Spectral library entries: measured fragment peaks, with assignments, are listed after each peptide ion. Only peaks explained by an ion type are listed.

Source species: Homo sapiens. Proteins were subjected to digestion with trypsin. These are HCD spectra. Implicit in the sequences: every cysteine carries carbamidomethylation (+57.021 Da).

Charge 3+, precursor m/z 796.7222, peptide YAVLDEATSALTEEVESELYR
136.076 <58> "imm. Y"
175.120 <34> "y1"
185.129 <7> "int. AL"
197.129 <12> "int. LT-H2O"
201.124 <9> "int. LD-CO"
203.105 <7> "int. TE-CO"
207.113 <26> "a2"
213.087 <11> "int. TE-H2O"
215.141 <9> "int. LT"
229.119 <11> "int. LD"
231.098 <11> "int. TE"
235.109 <47> "b2"
334.178 <45> "b3"
338.184 <33> "y2"
360.140 <13> "int. TEE"
451.270 <31> "y3"
459.210 <8> "int. TEEV"
562.292 <12> "b5"
580.313 <31> "y4"
667.347 <100> "y5"
744.362 <8> "b7-H2O"
895.462 <91> "y7"
1003.489 <24> "b10-H2O"
1024.504 <54> "y8"
1135.533 <11> "y9-H2O"
1153.540 <35> "y9"
1254.593 <37> "y10"
Reliability: near certain